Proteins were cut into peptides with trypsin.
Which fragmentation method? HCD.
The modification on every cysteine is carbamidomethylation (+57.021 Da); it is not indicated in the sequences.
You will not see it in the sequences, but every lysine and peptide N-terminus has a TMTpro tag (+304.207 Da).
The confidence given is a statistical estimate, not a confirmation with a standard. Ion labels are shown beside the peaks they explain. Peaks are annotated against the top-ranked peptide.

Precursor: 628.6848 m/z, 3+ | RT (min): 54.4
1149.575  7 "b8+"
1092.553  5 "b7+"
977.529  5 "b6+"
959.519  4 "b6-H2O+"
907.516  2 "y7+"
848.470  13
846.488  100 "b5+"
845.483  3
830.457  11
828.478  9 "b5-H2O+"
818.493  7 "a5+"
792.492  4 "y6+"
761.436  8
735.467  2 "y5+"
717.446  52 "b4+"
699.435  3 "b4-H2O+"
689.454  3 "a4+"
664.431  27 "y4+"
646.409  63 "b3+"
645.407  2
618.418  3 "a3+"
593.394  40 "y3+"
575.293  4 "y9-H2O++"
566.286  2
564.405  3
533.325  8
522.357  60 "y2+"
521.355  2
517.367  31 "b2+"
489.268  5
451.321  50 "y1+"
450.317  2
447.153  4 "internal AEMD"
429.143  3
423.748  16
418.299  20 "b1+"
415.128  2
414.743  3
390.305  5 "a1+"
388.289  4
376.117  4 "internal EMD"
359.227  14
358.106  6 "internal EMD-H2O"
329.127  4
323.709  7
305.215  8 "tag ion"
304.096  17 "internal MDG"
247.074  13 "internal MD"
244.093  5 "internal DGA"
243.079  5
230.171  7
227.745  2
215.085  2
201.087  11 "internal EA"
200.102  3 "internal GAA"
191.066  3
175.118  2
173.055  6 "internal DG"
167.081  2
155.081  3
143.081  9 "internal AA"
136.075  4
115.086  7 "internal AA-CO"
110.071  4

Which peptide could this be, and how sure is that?
LVEAEMDGAAAAK (0.99)

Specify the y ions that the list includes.
y1, y2, y3, y4, y5, y6 and y7.

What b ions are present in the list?
b1, b2, b3, b4, b5, b6, b7 and b8.

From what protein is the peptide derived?
Outer dense fiber protein 2 (ODF2, Q5BJF6), residues 211 to 223.